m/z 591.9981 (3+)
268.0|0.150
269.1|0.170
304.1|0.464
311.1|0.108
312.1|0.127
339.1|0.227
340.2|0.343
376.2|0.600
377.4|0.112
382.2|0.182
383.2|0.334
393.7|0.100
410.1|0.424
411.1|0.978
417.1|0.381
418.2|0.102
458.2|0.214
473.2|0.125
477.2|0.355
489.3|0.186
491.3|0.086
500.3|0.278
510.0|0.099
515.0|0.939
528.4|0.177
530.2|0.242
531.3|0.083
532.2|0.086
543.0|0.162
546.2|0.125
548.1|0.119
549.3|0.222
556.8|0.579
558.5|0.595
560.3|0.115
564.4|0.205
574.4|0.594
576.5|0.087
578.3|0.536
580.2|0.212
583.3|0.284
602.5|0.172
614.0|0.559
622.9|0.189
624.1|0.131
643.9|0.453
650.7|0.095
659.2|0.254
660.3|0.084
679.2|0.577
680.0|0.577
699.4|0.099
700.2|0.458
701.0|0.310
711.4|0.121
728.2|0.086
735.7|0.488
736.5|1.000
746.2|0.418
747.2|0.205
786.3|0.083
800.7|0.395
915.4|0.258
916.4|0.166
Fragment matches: y2 304.1; y3 417.1; y3 isotope 418.2; b6++ 458.2; b7++ 515.0; y4 530.2; y4 isotope 531.3; b8++ 558.5; b9++ 622.9; y5 or y11++ 659.2; b10++ 679.2; b11++ 735.7; y6 746.2; y6 isotope 747.2; b5 786.3; b12++ 800.7; b6 915.4; b6 isotope 916.4
Leading candidate: (+229.16)-QVSLEEISELLER
Match confidence: probable, 90%
Modifications: a TMT 6/10/11-plex tag on the N-terminus
Molecular formula: C74[13C]4H133N18[15N]O27
Monoisotopic mass: 1772.9723 Da
Order not shown by the fragments: Q1-E5

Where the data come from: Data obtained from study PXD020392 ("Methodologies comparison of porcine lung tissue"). The sample material stems from Sus scrofa domesticus. The sample: material: lung tissue; tmt mix: control and hydrogen sulfide inhalation lung samples; fraction: fraction 4. Protein cleavage by trypsin. The spectra come from Orbitrap Fusion Lumos, and fragmentation was by CID. Fragments were measured at unit resolution, so match them within 0.5 m/z.